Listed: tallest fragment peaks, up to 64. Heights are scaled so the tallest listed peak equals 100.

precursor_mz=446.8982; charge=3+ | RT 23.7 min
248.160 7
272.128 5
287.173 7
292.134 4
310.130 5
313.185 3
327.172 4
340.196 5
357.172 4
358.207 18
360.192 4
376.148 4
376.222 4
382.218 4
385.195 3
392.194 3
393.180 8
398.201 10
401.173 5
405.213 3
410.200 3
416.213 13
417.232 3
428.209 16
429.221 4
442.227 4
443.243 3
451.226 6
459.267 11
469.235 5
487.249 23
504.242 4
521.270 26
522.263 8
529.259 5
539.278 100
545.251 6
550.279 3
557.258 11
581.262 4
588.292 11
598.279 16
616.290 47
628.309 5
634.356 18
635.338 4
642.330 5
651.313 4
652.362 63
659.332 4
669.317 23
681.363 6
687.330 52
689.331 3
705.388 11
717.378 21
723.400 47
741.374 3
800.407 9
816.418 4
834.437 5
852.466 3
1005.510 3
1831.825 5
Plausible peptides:
1. SKAEAEALYQTK (confidence 0.99)
Mods: none | Formula: C58H95N15O21 | Calculated mass: 1337.6827 Da | Intensity explained: 73% | Precursor neutral mass: 1337.673 Da | Order not fixed by the main ion series: S1-A3, T11-K12
Assigned peaks: y4 = 539.278, y5 = 652.362, b7 = 687.330, y6 = 723.400, b6 = 616.290, y4-H2O = 521.270, b7-H2O = 669.317, b5 = 487.249, y5-H2O = 634.356, y3-H2O = 358.207, b6-H2O = 598.279, b4 = 416.213, y6-H2O = 705.388, a6 = 588.292, b4-H2O = 398.201, b8 = 800.407, y4-NH3 = 522.263, b3 = 287.173, y2 = 248.160, y7-H2O = 834.437, b5-H2O = 469.235, y3 = 376.222, a7 = 659.332, y5-NH3 = 635.338, LYQ internal = 405.213, b8-NH3++ = 392.194

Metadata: The sample was obtained from Homo sapiens. Experimental condition: material: esophageal biopsy. Proteolysis: trypsin. The experiment used timsTOF Pro 2 as its mass spectrometer.